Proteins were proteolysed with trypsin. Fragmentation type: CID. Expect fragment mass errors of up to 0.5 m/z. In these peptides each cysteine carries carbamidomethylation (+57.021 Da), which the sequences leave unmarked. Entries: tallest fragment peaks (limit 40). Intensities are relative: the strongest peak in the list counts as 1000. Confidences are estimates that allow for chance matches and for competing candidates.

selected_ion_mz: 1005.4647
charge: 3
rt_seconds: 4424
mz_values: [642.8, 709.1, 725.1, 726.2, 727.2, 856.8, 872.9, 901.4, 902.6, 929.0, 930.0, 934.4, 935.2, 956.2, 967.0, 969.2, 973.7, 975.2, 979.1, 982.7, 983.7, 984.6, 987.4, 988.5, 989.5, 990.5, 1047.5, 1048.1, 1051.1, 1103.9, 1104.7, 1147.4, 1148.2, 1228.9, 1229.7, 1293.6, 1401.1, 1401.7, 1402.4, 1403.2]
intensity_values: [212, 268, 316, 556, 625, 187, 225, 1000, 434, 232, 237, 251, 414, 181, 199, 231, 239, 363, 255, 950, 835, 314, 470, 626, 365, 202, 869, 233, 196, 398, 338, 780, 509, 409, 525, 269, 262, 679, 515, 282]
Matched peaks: y17²⁺ at 901.4, y19²⁺ at 1047.5, y21²⁺ at 1147.4, y25²⁺ at 1401.7, y22²⁺ at 1228.9, y20²⁺ at 1103.9, y23²⁺ at 1293.6, y16²⁺ at 872.9, y12²⁺ at 642.8, b15-H2O²⁺ or y23-H2O³⁺ at 856.8
Sequence: VISEEYSLEYGTDIMEMHVGAVEAGER
Estimated confidence: high, 90%
Also possible: none close
Molecular formula: C129H200N32O47S2
Monoisotopic mass: 3013.3685 Da
Share of listed intensity explained: 31%
Bonds covered: 9 of 26
Observed mass: 3013.372 Da
Residues the ladder does not order: V1-I2, S3-E4, E9-Y10, T12-M15, E16-R27